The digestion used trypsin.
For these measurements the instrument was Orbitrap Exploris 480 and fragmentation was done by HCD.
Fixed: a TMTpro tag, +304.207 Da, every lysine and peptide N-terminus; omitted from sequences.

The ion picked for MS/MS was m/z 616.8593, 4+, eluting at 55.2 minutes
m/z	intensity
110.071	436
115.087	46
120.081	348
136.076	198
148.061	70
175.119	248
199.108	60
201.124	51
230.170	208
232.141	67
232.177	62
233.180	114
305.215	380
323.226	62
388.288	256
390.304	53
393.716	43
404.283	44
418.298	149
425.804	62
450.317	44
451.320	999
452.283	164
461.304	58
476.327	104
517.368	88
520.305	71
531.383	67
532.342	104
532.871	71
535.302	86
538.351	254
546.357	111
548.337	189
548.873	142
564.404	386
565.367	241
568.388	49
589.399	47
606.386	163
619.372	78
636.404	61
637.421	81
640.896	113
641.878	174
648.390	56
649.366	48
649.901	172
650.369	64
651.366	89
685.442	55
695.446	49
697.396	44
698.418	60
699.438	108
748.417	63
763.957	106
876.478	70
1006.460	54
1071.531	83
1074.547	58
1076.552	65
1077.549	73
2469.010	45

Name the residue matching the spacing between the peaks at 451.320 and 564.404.
The spacing comes out at 113.084. That corresponds to leucine or isoleucine (L/I), residue mass 113.084.

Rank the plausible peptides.
FIVKDSVEENMLK (99%)

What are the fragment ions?
imm. F 120.081, cleaved tag 305.215, y1 451.320, b1 452.283, b4²⁺ 548.873, y2 564.404, b2 565.367, b5²⁺ 606.386, b6-H2O²⁺ 640.896, b6²⁺ 649.901, y3 695.446, b7²⁺ 699.438, b8²⁺ 763.957

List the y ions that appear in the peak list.
y1, y2 and y3.

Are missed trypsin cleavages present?
1 in total, after K4.

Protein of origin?
Helicase-like transcription factor (HLTF, Q14527), residues 960 to 972.